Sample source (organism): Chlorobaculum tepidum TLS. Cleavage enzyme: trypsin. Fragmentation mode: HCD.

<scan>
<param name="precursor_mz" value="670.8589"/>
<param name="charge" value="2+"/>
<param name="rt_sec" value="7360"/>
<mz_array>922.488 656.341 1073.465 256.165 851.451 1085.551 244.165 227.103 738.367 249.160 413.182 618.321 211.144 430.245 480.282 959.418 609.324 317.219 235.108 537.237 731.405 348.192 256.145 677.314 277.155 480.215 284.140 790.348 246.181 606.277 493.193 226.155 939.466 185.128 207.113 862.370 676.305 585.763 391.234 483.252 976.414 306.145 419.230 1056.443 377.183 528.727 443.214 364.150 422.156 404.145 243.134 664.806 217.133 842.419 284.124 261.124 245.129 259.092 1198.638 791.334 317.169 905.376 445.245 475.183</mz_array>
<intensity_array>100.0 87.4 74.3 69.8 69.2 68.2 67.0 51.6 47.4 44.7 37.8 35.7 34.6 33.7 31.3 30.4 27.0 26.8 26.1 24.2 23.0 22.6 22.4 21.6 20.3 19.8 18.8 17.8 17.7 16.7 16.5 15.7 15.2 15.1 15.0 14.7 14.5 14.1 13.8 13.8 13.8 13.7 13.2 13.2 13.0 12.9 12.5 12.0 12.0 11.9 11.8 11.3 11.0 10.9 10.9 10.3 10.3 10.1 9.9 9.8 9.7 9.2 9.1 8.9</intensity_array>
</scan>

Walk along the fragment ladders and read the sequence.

The precursor, m/z 670.8589 with charge state 2+, has neutral mass 1339.703 Da.

Reading the y ions from the C-terminus, with water plus a proton (19.018) as the start:
y2 246.181: +227.163 = a gap that may be K + V (this step gives no order)
y3 317.219: +71.038 = A
y4 480.282: +163.063 = Y
y5 609.324: +129.042 = E
y6 738.367: +129.043 = E
y7 851.451: +113.084 = L/I
y8 922.488: +71.037 = A
y9 1085.551: +163.063 = Y
y10 1198.638: +113.087 = L/I
From the last y ion up to MH+: 142.07 = maybe A + A

In the b series, reading runs from the N-terminus and begins at a proton (1.007):
b? 256.165: +255.158 = a gap that may be R + V (this step gives no order)
b? 419.230: +163.065 = Y

From these steps alone: (142.07 Da)LYALEEYA(227.163 Da). L is written for L/I.

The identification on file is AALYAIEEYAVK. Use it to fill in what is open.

142.07 = AA (calculated 142.074)
227.163 = VK (calculated 227.163)
Peptide mass: 1339.702 Da (calculated).

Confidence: almost certain
Fragment assignments: 246.18: y2, 317.22: y3, 480.28: y4, 609.32: y5, 738.37: y6, 851.45: y7, 922.49: y8, 1085.55: y9, 1198.64: y10, 256.17: b3, 419.23: b4, 391.23: a4, 348.19: int. ALY, 364.15: int. EYA, 404.15: int. EEY-18, 422.16: int. EEY, 443.21: int. AIEE, 493.19: int. EEYA